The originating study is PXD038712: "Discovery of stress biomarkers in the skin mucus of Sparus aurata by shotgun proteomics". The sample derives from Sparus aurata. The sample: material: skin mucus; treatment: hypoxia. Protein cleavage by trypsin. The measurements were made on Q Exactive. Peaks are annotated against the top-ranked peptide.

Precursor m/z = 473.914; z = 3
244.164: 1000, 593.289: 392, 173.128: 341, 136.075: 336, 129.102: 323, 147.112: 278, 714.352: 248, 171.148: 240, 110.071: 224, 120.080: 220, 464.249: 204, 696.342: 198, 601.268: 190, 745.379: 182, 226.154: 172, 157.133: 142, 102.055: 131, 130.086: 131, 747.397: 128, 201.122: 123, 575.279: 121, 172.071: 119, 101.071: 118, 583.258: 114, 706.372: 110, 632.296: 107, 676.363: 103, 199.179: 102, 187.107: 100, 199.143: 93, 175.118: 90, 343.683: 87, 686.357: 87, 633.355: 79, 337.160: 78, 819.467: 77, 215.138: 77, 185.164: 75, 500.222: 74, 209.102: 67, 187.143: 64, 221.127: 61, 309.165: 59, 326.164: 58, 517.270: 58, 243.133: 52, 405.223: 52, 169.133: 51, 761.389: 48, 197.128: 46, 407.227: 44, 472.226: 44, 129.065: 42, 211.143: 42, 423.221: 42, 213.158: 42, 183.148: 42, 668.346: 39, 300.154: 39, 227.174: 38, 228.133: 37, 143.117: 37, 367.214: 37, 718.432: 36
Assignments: 147.11 = y1, 244.16 = y2, 407.23 = y3, 464.25 = y4, 593.29 = y5, 706.37 = y6, 129.07 = b2, 337.16 = b4, 500.22 = b5, 601.27 = b6, 714.35 = b7, 129.10 = y1-H2O, 130.09 = y1-NH3, 226.15 = y2-H2O, 575.28 = y5-H2O, 583.26 = b6-H2O, 696.34 = b7-H2O, 101.07 = a2, 309.17 = a4, 472.23 = a5, 686.36 = a7, 187.14 = internal TL-CO, 197.13 = internal TL-H2O, 199.18 = internal LI-CO, 209.10 = internal AH, 215.14 = internal TL, 227.17 = internal LI, 243.13 = internal IE, 300.15 = internal IEG, 102.06 = imm E, 110.07 = imm H, 136.08 = imm Y
Assignment: GAAHYTLIEGYPK, 0.99
Elemental formula: C66H98N16O19 | Calculated monoisotopic mass: 1418.7194 Da | Bond coverage: 10 of 12 | From protein: Hemopexin (hpxb, A0A671UCQ0) | Taxon: Sparus aurata | Precursor neutral mass: 1418.720 Da